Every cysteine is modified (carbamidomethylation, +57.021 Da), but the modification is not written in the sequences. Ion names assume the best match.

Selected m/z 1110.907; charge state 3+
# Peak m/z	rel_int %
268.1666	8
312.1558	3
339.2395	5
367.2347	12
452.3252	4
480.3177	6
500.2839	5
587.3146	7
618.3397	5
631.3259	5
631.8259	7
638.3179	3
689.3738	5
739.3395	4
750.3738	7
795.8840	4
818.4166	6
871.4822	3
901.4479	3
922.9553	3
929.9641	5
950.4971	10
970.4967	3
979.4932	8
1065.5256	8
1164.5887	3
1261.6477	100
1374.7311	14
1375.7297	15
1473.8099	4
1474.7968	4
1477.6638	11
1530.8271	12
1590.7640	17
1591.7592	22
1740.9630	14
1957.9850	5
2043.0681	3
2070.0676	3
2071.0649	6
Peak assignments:
mz,ion
500.2839,y4
587.3146,y5
750.3738,y6
950.4971,y8
1065.5256,y9
1164.5887,y10
1261.6477,y11
631.3259,y11(2+)
1374.7311,y12
1473.8099,y13
1530.8271,y14
1740.9630,y16
618.3397,b6
689.3738,b7
818.4166,b8
638.3179,b12(2+)
1477.6638,b14
739.3395,b14(2+)
1590.7640,b15
795.8840,b15(2+)
2070.0676,b20
970.4967,b19-NH3(2+)
268.1666,internal PIG
312.1558,internal PVD
367.2347,internal PIGV
480.3177,internal PIGVI
631.8259,y11(2+) iso1
1375.7297,y12 iso1
1591.7592,b15 iso1
2071.0649,b20 iso1
Rank 1: GRGYALAEQNNTSDLPIGVIPVDSLYSPVER
Probability: 0.99
Calculated monoisotopic mass: 3329.6892 Da
Intensity explained: 89%
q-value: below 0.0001
From protein: DNA-directed RNA polymerase subunit alpha (rpoA, P66705)
Protein's organism: Staphylococcus aureus
Precursor neutral mass: 3329.699 Da
Order not fixed by the main ion series: G1-L6, Q9-T12, S13-D14, P16-I17, S24-L25, P28-R31

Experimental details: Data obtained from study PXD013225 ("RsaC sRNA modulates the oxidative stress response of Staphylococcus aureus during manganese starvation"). Sample from Staphylococcus aureus. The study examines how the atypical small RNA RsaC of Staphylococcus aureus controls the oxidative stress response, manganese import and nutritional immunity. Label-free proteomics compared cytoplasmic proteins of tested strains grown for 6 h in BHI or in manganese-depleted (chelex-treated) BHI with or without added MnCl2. Experimental condition: material: cytoplasmic proteins; method: label-free nanoLC-MS/MS. Protein digestion was performed with trypsin.